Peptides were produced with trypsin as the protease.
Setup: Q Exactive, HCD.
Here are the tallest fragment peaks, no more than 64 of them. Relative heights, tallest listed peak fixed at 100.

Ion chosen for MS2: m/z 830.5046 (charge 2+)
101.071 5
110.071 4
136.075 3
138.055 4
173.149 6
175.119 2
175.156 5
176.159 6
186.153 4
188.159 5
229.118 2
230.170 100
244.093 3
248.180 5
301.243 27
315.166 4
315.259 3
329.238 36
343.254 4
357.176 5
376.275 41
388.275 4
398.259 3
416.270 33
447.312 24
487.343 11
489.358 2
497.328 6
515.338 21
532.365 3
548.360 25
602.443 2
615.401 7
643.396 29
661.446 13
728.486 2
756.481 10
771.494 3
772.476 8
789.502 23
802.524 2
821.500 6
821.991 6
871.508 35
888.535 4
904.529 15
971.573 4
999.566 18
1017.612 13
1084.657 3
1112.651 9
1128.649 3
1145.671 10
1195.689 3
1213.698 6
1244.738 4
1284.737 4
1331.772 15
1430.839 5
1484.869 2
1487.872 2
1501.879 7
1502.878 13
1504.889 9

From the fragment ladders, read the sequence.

Precursor m/z = 830.5046, charge = 2+, neutral mass = 1658.995 Da.

From the C-terminus, the y series, with water plus one proton (19.018) as its origin:
y1 376.275: +357.257 = K(+229.16)
y2 447.312: +71.037 = A
y3 548.360: +101.048 = T
y4 661.446: +113.086 = L/I
y5 789.502: +128.056 = Q
y6 904.529: +115.027 = D
y7 1017.612: +113.083 = L/I
y8 1145.671: +128.059 = Q
y9 1244.738: +99.067 = V
y10 1331.772: +87.034 = S
What is left from the last y ion to MH+: 328.23 = V with the terminal +229.16

b series (read from the N-terminus; start 1.007, a proton):
b1 329.238: +328.231 = V with the terminal +229.16
b2 416.270: +87.032 = S
b3 515.338: +99.068 = V
b4 643.396: +128.058 = Q
b5 756.481: +113.085 = L/I
b6 871.508: +115.027 = D
b7 999.566: +128.058 = Q
b8 1112.651: +113.085 = L/I
b9 1213.698: +101.047 = T
b10 1284.737: +71.039 = A
Step from the last b ion to MH+ less water: 357.25 = K(+229.16)

Match: [TMT6plex]-VSVQLDQLTAK[TMT6plex], calculated mass 1658.997 Da. The mass differences alone cannot distinguish L from I.

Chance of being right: 0.99
Annotated peaks: 230.170: tag ion | 376.275: y1 | 329.238: b1 | 871.508: b6 | 416.270: b2 | 643.396: b4 | 301.243: a1 | 548.360: y3 | 447.312: y2 | 789.502: y5 | 515.338: b3 | 999.566: b7 | 904.529: y6 | 1331.772: y10 | 661.446: y4 | 1017.612: y7 | 487.343: a3 | 756.481: b5 | 1145.671: y8 | 1112.651: b8 | 772.476: y5-NH3 | 615.401: a4 | 821.500: p-H2O++ | 1213.698: b9 | 821.991: p-NH3++ | 497.328: b3-H2O | 357.176: int. QLD | 101.071: immonium Q | 1244.738: y9 | 315.166: int. SVQ | 388.275: a2 | 971.573: a7 | 1284.737: b10 | 1195.689: b9-H2O | 1128.649: y8-NH3 | 771.494: y5-H2O | 1084.657: a8 | 244.093: int. DQ | 398.259: b2-H2O | 728.486: a5 | 229.118: int. LD